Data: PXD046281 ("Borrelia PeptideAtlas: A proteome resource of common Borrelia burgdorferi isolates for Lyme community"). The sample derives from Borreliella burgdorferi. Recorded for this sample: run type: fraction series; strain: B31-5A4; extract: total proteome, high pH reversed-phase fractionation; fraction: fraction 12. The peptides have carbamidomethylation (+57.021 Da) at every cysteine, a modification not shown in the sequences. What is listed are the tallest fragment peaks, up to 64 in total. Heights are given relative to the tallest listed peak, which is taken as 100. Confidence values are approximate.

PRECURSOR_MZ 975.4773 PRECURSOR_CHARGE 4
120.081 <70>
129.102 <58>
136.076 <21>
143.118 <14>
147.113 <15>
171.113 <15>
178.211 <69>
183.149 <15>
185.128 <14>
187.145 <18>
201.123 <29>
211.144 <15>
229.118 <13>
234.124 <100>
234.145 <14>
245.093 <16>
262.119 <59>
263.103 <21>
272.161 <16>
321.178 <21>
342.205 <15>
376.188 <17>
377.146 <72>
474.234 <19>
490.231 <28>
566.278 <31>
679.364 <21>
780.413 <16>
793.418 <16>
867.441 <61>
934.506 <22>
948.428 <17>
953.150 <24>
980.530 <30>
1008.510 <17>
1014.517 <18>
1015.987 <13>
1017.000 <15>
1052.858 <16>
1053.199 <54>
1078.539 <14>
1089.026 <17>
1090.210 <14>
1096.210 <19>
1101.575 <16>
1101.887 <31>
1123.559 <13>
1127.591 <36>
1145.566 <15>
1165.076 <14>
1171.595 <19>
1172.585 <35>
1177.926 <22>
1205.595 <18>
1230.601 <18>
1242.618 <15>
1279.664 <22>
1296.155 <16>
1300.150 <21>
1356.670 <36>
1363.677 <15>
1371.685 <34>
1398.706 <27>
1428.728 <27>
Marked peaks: nothing assigned
Peptide call: not identified
Precursor neutral mass: 3897.880 Da